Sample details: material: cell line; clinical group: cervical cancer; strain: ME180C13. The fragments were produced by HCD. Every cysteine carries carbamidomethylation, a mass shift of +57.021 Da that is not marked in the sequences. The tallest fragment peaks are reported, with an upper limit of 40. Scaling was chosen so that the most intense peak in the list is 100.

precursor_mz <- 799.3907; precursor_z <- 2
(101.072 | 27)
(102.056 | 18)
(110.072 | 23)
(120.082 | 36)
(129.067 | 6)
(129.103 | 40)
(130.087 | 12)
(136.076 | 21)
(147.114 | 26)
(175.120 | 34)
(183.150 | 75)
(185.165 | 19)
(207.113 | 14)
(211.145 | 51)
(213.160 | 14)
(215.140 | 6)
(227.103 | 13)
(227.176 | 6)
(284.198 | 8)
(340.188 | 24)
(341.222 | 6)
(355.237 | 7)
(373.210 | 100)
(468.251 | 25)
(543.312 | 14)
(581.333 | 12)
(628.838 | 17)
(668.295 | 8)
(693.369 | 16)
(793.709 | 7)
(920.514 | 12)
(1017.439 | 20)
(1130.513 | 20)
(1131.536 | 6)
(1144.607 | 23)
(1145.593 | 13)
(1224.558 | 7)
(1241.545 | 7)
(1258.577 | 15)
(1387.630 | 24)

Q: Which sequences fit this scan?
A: PLEQLDDEDGLPEK
Posterior probability: 99%
Next best: none

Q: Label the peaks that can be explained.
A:
y_1: 147.114
y_3: 373.210
y_5: 543.312
y_9: 1017.439
y_11: 1258.577
y_12: 1387.630
b_2: 211.145
b_3: 340.188
b_4: 468.251
b_5: 581.333
y_1-H2O: 129.103
y_1-NH3: 130.087
a_2: 183.150
PE internal: 227.103
Q immonium: 101.072
E immonium: 102.056